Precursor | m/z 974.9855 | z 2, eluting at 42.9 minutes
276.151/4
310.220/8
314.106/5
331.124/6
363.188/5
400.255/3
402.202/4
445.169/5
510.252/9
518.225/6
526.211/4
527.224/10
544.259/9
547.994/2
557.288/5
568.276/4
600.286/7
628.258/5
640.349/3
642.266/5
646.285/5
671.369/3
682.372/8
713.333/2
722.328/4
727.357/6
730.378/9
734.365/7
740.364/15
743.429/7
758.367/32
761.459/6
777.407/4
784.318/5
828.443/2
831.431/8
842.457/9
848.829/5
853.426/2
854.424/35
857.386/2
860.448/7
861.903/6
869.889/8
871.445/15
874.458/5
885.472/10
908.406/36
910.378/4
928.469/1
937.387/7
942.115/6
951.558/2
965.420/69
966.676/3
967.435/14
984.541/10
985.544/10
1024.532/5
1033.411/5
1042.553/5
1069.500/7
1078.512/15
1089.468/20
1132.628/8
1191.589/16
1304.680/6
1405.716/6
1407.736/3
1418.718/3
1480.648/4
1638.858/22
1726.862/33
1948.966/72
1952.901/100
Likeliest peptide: SNENVTLLIGPEGDFSEK
Confidence in the match: 99%
Mods: none
Chemical formula: C84H133N21O32
Monoisotopic mass: 1947.9426 Da
Precursor mass error: +7.1 ppm
Protein: Ribosomal RNA small subunit methyltransferase E (Fjoh_4594, A5FB28)
Organism: Flavobacterium johnsoniae
Fragment ions: 276.151 [y2]; 331.124 [b3]; 363.188 [y3]; 445.169 [b4]; 510.252 [y4]; 628.258 [b6-NH3]; 730.378 [a7]; 740.364 [b7-H2O]; 758.367 [b7]; 853.426 [b8-H2O]; 854.424 [b8-NH3]; 871.445 [b8]; 874.458 [y16^2]; 908.406 [y8]; 965.420 [y9]; 984.541 [b9]; 985.544 [b9 M+1]; 1024.532 [b10-NH3]; 1078.512 [y10]; 1191.589 [y11]; 1304.680 [y12]; 1405.716 [y13]

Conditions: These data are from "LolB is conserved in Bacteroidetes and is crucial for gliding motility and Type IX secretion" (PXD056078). The sample was obtained from Flavobacterium johnsoniae. The peptides result from digestion with trypsin. Instrument: timsTOF Pro.